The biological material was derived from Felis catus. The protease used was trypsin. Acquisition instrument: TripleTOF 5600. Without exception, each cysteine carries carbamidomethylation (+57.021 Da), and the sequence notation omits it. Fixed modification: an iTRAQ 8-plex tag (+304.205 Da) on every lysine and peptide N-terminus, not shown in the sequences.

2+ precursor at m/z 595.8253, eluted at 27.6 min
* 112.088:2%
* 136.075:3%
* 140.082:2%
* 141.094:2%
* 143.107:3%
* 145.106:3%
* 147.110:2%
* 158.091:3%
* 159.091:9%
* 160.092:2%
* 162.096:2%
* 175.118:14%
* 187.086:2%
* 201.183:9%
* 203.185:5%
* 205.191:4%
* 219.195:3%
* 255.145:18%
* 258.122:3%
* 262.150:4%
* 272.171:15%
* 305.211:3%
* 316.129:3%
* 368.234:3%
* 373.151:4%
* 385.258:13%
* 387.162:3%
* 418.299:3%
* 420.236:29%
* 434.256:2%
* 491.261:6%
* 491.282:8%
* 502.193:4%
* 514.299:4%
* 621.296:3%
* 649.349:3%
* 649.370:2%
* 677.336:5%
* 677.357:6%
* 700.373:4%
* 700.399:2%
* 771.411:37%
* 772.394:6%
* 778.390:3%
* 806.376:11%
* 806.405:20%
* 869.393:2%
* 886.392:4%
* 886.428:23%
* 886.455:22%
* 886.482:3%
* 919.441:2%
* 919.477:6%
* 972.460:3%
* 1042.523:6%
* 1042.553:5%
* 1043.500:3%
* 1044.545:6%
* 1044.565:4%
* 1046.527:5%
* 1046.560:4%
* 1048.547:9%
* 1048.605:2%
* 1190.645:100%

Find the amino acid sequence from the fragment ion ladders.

Converting the precursor at m/z 595.8253 (2+) to neutral mass gives 1189.636 Da.

y series, read from the C-terminus, starting from water plus a proton (19.018):
y1 175.118: +156.100 = R
y2 272.171: +97.053 = P
y3 385.258: +113.087 = L/I
y4 514.299: +129.041 = E
y5 700.373: +186.074 = W
y6 771.411: +71.038 = A
From the final y ion to the whole peptide (MH+): 419.23 = D with the terminal +304.21

b series, N-terminal residue first, counted from a proton (1.007):
b1 420.236: +419.229 = D with the terminal +304.21
b2 491.282: +71.046 = A
b3 677.357: +186.075 = W
b4 806.405: +129.048 = E
b5 919.477: +113.072 = L/I
How far from the last b ion to MH+ minus water? 253.16 = perhaps P + R (order unknown)

Calculated mass 1189.640 Da; matched peptide DAWEIPR. Telling L from I takes more than these masses.

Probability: 99%
Fragment assignments: 175.118 = y1, 272.171 = y2, 385.258 = y3, 514.299 = y4, 700.373 = y5, 771.411 = y6, 420.236 = b1, 491.282 = b2, 677.357 = b3, 806.405 = b4, 919.477 = b5, 158.091 = y1-NH3, 255.145 = y2-NH3, 368.234 = y3-NH3, 649.370 = a3, 1190.645 = p, 112.088 = immonium R-NH3, 159.091 = immonium W, 305.211 = whole tag